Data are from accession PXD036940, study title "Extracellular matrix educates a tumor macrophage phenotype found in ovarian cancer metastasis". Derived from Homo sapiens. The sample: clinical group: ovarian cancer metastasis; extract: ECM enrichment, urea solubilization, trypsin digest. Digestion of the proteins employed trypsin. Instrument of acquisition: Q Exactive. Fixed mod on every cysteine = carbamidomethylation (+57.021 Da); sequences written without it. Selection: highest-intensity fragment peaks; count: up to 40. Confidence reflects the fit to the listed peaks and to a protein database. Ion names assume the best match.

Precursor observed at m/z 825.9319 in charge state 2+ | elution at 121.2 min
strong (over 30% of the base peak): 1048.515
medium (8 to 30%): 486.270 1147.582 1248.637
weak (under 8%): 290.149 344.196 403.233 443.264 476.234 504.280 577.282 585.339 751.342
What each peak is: 476.234 = y4, 577.282 = y5 +T, 751.342 = y7 +SS, 1048.515 = y10 +PSL, 1147.582 = y11 +V, 1248.637 = y12 +T, 290.149 = b2 +[Carbamyl]-VF, 403.233 = b3 +L, 504.280 = b4 +T, 486.270 = b4-H2O, 585.339 = b5-H2O
Interpretation: [Carbamyl]-VFLTVPSLSSTAEEK
Est. probability: 85%
Other contenders: none close
Chemical formula: C73H119N17O26
Precursor mass error: -1.2 ppm
Intensity explained: 94%
Bond coverage: 7 of 14
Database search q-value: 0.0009
Source protein: Laminin subunit alpha-4 (LAMA4, Q16363)
Protein positions: 945-959
Order not shown by the fragments: V1-F2, P6-L8, A12-K15